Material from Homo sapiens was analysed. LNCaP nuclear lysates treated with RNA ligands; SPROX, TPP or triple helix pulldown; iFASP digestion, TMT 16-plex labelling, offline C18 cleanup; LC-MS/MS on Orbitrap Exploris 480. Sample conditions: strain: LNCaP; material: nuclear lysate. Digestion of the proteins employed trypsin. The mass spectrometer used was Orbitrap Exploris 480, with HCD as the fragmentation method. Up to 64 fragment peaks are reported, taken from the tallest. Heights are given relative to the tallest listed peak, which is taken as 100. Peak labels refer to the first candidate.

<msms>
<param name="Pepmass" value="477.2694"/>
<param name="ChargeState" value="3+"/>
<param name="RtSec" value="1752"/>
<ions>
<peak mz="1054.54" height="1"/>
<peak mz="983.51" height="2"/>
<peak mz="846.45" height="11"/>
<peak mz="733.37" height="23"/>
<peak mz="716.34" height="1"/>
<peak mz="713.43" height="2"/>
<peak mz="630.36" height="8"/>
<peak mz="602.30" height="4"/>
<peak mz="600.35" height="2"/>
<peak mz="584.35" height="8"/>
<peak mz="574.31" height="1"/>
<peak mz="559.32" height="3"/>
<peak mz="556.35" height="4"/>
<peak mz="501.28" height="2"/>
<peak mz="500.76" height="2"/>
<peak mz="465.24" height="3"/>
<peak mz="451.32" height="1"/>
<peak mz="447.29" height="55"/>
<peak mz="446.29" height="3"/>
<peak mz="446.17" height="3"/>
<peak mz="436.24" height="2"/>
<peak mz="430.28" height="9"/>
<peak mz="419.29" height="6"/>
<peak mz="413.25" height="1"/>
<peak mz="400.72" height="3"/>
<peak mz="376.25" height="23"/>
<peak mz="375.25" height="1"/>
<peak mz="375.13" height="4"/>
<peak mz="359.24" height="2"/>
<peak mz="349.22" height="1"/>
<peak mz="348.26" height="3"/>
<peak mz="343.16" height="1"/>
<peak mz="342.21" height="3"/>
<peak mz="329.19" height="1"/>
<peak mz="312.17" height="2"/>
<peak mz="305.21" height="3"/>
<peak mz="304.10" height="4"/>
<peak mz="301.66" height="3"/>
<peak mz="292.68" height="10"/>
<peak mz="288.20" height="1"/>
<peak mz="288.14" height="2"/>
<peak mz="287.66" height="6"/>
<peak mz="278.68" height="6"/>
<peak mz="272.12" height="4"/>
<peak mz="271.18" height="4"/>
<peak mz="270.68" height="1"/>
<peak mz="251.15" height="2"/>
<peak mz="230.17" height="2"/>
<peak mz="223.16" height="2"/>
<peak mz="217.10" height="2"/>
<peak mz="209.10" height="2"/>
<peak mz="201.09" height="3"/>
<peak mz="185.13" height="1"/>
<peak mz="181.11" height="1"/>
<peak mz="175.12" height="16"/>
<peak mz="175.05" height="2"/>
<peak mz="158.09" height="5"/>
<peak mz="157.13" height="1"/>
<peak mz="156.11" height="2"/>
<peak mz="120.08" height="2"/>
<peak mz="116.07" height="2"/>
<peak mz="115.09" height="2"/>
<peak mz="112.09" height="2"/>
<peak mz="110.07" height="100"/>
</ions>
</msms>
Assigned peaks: y1 175.12 | y2 288.20 | y3 359.24 | y4 430.28 | y5 559.32 | y6 630.36 | y7 733.37 | y8 846.45 | y9 983.51 | y10 1054.54 | b1 376.25 | b2 447.29 | b3 584.35 | b3++ 292.68 | b4++ 349.22 | b5++ 400.72 | b6++ 436.24 | b7++ 500.76 | y1-NH3 158.09 | y2-NH3 271.18 | y3-NH3 342.21 | y4-NH3 413.25 | y7-NH3 716.34 | a1 348.26 | a2 419.29 | a3 556.35 | AL-CO internal 157.13 | CA internal 175.05 | AH-CO internal 181.11 | AL internal 185.13 | AE internal 201.09 | AH internal 209.10 | LC internal 217.10 | HL-CO internal 223.16 | HL internal 251.15 | AEA internal 272.12 | LCA internal 288.14 | CAE internal 304.10 | AEAA internal 343.16 | CAEA internal 375.13 | imm H 110.07 | imm R-NH3 112.09 | intact tag 305.21
Match: [+304.2071]-AAHLCAEAALR (99%)
PTMs: a TMTpro tag on the N-terminus | Molecular formula: C55[13C]7H105N17[15N]2O17S | Share of listed intensity explained: 87% | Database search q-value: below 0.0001 | Protein: Proliferation-associated protein 2G4 (PA2G4, Q9UQ80) | Protein's organism: Homo sapiens | Observed mass: 1428.786 Da | Order not shown by the fragments: none